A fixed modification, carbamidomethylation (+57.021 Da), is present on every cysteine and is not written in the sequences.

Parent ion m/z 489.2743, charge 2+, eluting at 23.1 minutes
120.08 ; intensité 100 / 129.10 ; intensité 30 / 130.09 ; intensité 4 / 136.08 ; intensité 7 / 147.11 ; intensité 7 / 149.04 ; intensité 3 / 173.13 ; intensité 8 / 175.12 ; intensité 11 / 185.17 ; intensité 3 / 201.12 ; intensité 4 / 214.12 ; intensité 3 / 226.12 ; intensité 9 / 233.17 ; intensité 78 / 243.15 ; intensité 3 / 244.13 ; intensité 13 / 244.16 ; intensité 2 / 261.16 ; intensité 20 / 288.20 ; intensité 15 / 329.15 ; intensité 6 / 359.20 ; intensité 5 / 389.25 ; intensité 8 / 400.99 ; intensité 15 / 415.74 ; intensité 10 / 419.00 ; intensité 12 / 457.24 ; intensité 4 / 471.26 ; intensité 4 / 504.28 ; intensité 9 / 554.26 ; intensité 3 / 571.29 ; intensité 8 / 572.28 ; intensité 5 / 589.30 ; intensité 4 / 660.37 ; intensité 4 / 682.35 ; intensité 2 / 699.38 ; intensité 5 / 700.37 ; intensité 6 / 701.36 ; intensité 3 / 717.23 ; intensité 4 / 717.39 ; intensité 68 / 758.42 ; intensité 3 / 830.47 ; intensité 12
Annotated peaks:
imm. F: 120.08
a2+: 233.17
b7+: 717.39
y1-H2O+: 129.10
b2+: 261.16
y2-NH3+: 244.13
y8+: 830.47
y8++: 415.74
y4+: 504.28
y3+: 389.25
b6-H2O+: 571.29
y1+: 147.11
b7-NH3+: 700.37
int(GGVD): 329.15
b7++: 359.20
b7-H2O+: 699.38
int(VDKN): 457.24
y6+: 660.37
y1-NH3+: 130.09
b6+: 589.30
int(GGV): 214.12
b2-H2O+: 243.15
Likeliest peptide: FLGGVDKNK
Chance of being right: 99%
Modified residues: none
Calculated mass: 976.5342 Da
Mass error: -0.1 ppm
Share of listed intensity explained: 78%
Bond coverage: 7 of 8
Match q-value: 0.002
Specificity: one end was not made by the enzyme
Order taken from the database: G4-V5

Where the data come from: Digestion of the proteins employed trypsin. The instrument in this experiment was Q Exactive HF.